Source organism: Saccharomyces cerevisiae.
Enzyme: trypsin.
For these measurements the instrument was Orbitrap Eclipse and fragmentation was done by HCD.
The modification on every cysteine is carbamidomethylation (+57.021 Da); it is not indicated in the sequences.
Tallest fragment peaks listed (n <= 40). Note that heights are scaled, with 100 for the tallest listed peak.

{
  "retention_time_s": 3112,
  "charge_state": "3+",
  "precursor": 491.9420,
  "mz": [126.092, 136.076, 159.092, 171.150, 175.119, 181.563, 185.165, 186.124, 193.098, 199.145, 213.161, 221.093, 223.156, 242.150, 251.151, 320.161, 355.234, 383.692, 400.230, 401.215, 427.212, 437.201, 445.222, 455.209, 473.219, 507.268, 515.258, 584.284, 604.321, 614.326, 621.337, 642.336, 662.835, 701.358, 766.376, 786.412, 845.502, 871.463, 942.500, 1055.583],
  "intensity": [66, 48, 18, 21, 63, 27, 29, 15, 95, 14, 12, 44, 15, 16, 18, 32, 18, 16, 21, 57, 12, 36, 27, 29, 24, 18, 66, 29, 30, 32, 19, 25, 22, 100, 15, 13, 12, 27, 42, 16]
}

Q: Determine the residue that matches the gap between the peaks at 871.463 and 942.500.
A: Gap of 71.037 observed, consistent with residue mass 71.037 for alanine (A).

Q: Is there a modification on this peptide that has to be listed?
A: Yes - acetylation on K7.

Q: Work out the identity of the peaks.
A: 126.092 immonium K(ac)-NH3 | 136.076 immonium Y | 171.150 internal VV-CO | 175.119 y1 | 185.165 internal VL-CO | 193.098 a2 | 199.145 internal VV | 213.161 internal VL | 221.093 b2 | 242.150 internal AK[Acetyl] | 320.161 b3 | 355.234 internal LAK[Acetyl] | 401.215 y3 | 515.258 y4 | 614.326 y5 | 701.358 y6 | 871.463 y7 | 942.500 y8 | 1055.583 y9

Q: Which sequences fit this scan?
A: GYVVLAK[Acetyl]SVNPER
Match probability: 0.99

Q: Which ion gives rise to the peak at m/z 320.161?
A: The peak at m/z 320.161 is the ion b3, which here means the first 3 residues (GYV), charge 1+.

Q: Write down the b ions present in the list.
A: b2 and b3.